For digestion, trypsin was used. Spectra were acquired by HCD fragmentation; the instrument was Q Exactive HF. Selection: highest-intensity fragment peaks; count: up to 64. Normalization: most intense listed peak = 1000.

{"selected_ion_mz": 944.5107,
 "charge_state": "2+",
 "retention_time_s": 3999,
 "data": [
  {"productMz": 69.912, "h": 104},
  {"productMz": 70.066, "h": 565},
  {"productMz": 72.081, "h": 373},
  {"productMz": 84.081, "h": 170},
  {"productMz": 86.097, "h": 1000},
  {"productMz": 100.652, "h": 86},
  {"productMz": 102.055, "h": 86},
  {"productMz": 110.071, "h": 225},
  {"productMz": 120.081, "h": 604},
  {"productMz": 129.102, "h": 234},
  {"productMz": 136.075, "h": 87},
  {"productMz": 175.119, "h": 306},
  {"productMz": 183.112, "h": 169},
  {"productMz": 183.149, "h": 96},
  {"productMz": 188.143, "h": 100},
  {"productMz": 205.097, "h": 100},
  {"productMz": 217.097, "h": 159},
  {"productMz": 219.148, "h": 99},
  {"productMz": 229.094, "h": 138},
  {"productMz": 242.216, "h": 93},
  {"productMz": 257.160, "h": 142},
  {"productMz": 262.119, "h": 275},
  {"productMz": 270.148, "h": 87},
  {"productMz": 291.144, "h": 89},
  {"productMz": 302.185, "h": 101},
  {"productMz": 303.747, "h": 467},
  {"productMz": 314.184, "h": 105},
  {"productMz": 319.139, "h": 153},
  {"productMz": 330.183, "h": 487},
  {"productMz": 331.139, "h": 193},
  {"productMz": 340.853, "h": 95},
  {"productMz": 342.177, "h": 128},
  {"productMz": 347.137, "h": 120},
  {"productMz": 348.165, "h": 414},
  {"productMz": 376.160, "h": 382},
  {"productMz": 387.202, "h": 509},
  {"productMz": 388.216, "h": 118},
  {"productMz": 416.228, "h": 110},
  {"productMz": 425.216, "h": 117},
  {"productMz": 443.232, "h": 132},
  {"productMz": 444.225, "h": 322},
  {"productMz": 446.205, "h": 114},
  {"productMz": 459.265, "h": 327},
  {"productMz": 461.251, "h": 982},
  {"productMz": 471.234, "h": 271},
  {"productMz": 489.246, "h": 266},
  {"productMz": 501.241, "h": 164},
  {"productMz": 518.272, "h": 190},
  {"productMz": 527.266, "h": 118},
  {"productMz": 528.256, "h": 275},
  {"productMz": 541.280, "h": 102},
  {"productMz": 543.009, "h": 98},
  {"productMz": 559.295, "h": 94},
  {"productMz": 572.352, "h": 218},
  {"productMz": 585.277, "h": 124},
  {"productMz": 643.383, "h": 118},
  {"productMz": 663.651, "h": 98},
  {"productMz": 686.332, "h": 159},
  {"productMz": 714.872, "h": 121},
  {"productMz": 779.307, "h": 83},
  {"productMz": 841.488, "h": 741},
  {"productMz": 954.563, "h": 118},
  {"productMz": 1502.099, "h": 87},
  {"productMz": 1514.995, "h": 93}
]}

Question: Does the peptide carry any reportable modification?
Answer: No modification to report.

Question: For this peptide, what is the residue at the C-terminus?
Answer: R, arginine.

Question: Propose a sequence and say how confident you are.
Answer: GGFGGLGGTMVLPTALANVR
Reliability: almost certain, 99%
Could also be: n/a

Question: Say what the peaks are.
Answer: [(86.10, "immonium L/I"), (461.25, "a6"), (841.49, "y8"), (120.08, "immonium F"), (70.07, "immonium P"), (348.17, "a5"), (376.16, "b5"), (72.08, "immonium V"), (459.27, "y4"), (175.12, "y1"), (262.12, "b3"), (528.26, "b7-H2O"), (471.23, "b6-H2O"), (489.25, "b6"), (572.35, "y5"), (686.33, "b9-H2O"), (319.14, "b4"), (257.16, "y2-NH3"), (585.28, "b8-H2O"), (347.14, "internal-GGTM"), (954.56, "y9"), (643.38, "y6"), (205.10, "internal-GF"), (291.14, "a4")]